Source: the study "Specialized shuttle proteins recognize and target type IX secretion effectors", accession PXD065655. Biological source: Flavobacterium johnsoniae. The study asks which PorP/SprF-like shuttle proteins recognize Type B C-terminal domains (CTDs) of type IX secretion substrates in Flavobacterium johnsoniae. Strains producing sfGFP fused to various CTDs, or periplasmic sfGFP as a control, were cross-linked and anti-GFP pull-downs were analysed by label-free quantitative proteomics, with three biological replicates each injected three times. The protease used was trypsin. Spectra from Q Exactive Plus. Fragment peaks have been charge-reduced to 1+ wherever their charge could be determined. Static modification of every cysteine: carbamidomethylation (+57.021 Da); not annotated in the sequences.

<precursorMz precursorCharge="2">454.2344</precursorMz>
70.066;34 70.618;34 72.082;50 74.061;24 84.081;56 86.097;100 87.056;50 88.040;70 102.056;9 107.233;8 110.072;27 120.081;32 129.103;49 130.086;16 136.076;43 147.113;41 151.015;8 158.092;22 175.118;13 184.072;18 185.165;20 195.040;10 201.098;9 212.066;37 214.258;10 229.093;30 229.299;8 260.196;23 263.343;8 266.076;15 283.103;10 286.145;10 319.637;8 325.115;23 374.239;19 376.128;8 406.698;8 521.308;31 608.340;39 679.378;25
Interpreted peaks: 84.08 -> Imm-K-NH3, 86.10 -> Imm-L/I, 87.06 -> a1, 120.08 -> Imm-F, 129.10 -> y1-H2O, 130.09 -> y1-NH3, 147.11 -> y1, 201.10 -> a2, 212.07 -> b2-NH3, 229.09 -> b2, 260.20 -> y2, 283.10 -> b3-NH3, 374.24 -> y3, 521.31 -> y4, 608.34 -> y5, 679.38 -> y6
Sequences that fit:
- NNASFNLK: very strong, 99%
Modifications: none
Calculated monoisotopic mass: 906.4559 Da
Bond coverage: 6 of 7
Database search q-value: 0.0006
Order not shown by the fragments: none